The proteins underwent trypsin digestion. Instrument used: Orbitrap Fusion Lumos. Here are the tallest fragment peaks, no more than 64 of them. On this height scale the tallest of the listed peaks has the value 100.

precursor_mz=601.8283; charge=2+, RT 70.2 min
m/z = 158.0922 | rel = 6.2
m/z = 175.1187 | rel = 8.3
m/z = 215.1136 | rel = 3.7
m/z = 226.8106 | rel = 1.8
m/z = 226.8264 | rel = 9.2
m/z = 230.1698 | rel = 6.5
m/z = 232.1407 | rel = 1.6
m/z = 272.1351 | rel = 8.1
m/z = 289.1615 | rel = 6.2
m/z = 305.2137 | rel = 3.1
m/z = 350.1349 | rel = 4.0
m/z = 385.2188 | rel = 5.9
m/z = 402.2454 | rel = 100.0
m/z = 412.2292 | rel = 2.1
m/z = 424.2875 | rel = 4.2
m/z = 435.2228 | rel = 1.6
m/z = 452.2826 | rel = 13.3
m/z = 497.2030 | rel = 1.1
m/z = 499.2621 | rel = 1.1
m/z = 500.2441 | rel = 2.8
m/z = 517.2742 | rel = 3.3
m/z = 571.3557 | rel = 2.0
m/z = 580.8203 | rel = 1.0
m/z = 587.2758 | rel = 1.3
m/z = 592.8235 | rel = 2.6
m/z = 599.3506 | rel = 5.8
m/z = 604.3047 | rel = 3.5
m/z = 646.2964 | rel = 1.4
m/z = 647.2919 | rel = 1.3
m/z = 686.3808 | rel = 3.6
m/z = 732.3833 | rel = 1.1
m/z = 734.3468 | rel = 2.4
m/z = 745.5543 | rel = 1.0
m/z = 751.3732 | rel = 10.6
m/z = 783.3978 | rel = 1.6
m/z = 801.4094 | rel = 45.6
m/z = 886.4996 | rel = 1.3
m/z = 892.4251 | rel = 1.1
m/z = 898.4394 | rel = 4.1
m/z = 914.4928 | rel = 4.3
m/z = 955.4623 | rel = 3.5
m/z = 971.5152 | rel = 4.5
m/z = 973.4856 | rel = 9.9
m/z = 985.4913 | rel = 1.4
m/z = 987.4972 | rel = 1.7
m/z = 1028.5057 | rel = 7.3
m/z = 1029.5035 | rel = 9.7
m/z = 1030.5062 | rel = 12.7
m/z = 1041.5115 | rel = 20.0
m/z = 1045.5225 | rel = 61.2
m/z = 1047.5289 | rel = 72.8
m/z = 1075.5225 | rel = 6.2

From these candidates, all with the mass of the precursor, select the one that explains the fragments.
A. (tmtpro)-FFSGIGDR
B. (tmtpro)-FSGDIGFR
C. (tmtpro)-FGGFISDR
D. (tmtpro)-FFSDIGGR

Choice D, (tmtpro)-FFSDIGGR.

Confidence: very strong, 99%
Fragment ions: 175.1187 = y1, 232.1407 = y2, 289.1615 = y3, 402.2454 = y4, 517.2742 = y5, 604.3047 = y6, 751.3732 = y7, 452.2826 = b1, 599.3506 = b2, 686.3808 = b3, 801.4094 = b4, 914.4928 = b5, 971.5152 = b6, 158.0922 = y1-NH3, 215.1136 = y2-NH3, 272.1351 = y3-NH3, 385.2188 = y4-NH3, 499.2621 = y5-H2O, 500.2441 = y5-NH3, 587.2758 = y6-NH3, 734.3468 = y7-NH3, 783.3978 = b4-H2O, 424.2875 = a1, 571.3557 = a2, 886.4996 = a5, 592.8235 = p-H2O^2, 350.1349 = internal FSD, 305.2137 = whole tag